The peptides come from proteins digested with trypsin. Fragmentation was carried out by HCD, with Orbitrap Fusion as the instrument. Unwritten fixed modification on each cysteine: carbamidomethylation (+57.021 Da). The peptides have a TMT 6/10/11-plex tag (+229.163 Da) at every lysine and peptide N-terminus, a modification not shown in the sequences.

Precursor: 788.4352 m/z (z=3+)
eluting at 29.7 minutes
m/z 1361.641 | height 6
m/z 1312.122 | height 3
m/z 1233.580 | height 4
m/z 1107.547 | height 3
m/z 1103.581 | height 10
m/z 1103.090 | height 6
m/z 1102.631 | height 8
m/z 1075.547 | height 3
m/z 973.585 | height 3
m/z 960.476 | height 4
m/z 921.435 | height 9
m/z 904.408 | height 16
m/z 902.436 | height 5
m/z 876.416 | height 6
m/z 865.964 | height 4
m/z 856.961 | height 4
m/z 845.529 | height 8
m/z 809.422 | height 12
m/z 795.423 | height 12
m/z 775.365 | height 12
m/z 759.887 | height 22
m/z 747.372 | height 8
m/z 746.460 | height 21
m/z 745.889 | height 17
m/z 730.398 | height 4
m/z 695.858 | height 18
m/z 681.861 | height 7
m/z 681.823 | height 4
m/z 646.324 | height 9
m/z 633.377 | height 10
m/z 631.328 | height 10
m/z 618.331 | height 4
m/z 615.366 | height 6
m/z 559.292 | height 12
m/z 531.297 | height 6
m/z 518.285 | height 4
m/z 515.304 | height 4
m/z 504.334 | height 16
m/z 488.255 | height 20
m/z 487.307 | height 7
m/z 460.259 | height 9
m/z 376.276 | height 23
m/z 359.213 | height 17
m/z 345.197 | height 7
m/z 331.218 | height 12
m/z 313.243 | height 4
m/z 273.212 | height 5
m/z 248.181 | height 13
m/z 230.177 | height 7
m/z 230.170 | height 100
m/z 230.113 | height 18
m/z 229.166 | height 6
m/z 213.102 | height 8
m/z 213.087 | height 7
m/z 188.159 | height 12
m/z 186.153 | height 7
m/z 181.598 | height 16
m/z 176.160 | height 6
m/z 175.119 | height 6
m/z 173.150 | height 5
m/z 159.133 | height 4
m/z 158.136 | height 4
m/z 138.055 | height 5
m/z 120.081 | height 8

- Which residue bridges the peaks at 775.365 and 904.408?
  It works out to 129.043, which fits glutamate (E) (residue mass 129.043).

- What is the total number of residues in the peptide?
  The peptide is 14 residues long.

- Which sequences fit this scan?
  EEASEEKEQVLEQK
Estimated confidence: 99%

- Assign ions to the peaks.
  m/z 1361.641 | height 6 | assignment unassigned
m/z 1312.122 | height 3 | assignment unassigned
m/z 1233.580 | height 4 | assignment unassigned
m/z 1107.547 | height 3 | assignment unassigned
m/z 1103.581 | height 10 | assignment unassigned
m/z 1103.090 | height 6 | assignment unassigned
m/z 1102.631 | height 8 | assignment y7
m/z 1075.547 | height 3 | assignment unassigned
m/z 973.585 | height 3 | assignment y6
m/z 960.476 | height 4 | assignment unassigned
m/z 921.435 | height 9 | assignment unassigned
m/z 904.408 | height 16 | assignment b6
m/z 902.436 | height 5 | assignment unassigned
m/z 876.416 | height 6 | assignment a6
m/z 865.964 | height 4 | assignment b11^2
m/z 856.961 | height 4 | assignment b11-H2O^2
m/z 845.529 | height 8 | assignment y5
m/z 809.422 | height 12 | assignment b10^2
m/z 795.423 | height 12 | assignment unassigned
m/z 775.365 | height 12 | assignment b5
m/z 759.887 | height 22 | assignment b9^2
m/z 747.372 | height 8 | assignment a5
m/z 746.460 | height 21 | assignment y4
m/z 745.889 | height 17 | assignment unassigned
m/z 730.398 | height 4 | assignment unassigned
m/z 695.858 | height 18 | assignment b8^2
m/z 681.861 | height 7 | assignment unassigned
m/z 681.823 | height 4 | assignment unassigned
m/z 646.324 | height 9 | assignment b4
m/z 633.377 | height 10 | assignment y3
m/z 631.328 | height 10 | assignment unassigned
m/z 618.331 | height 4 | assignment a4
m/z 615.366 | height 6 | assignment y3-H2O
m/z 559.292 | height 12 | assignment b3
m/z 531.297 | height 6 | assignment a3
m/z 518.285 | height 4 | assignment unassigned
m/z 515.304 | height 4 | assignment unassigned
m/z 504.334 | height 16 | assignment y2
m/z 488.255 | height 20 | assignment b2
m/z 487.307 | height 7 | assignment EK internal
m/z 460.259 | height 9 | assignment a2
m/z 376.276 | height 23 | assignment y1
m/z 359.213 | height 17 | assignment b1
m/z 345.197 | height 7 | assignment unassigned
m/z 331.218 | height 12 | assignment a1
m/z 313.243 | height 4 | assignment unassigned
m/z 273.212 | height 5 | assignment unassigned
m/z 248.181 | height 13 | assignment unassigned
m/z 230.177 | height 7 | assignment unassigned
m/z 230.170 | height 100 | assignment cleaved tag
m/z 230.113 | height 18 | assignment unassigned
m/z 229.166 | height 6 | assignment unassigned
m/z 213.102 | height 8 | assignment unassigned
m/z 213.087 | height 7 | assignment unassigned
m/z 188.159 | height 12 | assignment unassigned
m/z 186.153 | height 7 | assignment unassigned
m/z 181.598 | height 16 | assignment unassigned
m/z 176.160 | height 6 | assignment unassigned
m/z 175.119 | height 6 | assignment unassigned
m/z 173.150 | height 5 | assignment unassigned
m/z 159.133 | height 4 | assignment unassigned
m/z 158.136 | height 4 | assignment unassigned
m/z 138.055 | height 5 | assignment unassigned
m/z 120.081 | height 8 | assignment unassigned

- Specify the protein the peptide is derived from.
  Microtubule-associated protein 1A (Map1a, P34926), residues 1501 to 1514 (not unique: other genes encoding it, 1).